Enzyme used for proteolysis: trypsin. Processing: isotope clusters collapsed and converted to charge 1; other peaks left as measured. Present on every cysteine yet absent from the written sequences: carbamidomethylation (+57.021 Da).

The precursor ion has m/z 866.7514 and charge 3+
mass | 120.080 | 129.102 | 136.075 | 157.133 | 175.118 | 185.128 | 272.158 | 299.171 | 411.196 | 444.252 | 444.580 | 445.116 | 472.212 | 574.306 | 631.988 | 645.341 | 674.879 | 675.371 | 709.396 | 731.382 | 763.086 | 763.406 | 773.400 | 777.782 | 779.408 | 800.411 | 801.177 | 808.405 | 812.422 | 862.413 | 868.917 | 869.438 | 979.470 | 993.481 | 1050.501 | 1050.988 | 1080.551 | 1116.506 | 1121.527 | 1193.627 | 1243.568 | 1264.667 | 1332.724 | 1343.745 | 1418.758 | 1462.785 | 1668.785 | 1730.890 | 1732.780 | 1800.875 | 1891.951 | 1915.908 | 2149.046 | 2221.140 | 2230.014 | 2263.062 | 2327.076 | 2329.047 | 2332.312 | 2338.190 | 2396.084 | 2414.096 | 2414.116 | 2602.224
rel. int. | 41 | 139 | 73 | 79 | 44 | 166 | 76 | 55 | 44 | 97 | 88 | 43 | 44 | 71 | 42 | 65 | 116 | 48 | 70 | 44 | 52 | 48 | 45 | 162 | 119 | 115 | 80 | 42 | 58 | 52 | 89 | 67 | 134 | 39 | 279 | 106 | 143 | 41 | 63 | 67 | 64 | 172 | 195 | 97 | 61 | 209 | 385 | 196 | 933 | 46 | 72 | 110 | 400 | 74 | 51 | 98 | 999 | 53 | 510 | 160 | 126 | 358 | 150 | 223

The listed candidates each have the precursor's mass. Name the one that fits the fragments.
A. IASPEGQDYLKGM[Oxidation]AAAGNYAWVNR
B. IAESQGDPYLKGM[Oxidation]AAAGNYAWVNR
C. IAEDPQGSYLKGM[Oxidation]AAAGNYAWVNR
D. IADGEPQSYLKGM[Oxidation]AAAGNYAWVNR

Answer: A
b and y ions matched to peaks: 15 for A, 10 for B, 10 for C and 10 for D.

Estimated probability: 0.99
Peak labels:
- 136.075: imm(Y)
- 157.133: a2
- 175.118: y1
- 185.128: b2
- 272.158: b3
- 574.306: y4
- 645.341: y5
- 808.405: y6
- 979.470: y8
- 1050.501: y9
- 1050.988: y19^2
- 1121.527: y10
- 1800.875: y16
- 1915.908: y17
- 2230.014: y20
- 2263.062: y21-CH4SO
- 2327.076: y21
- 2396.084: y22-H2O
- 2414.116: y22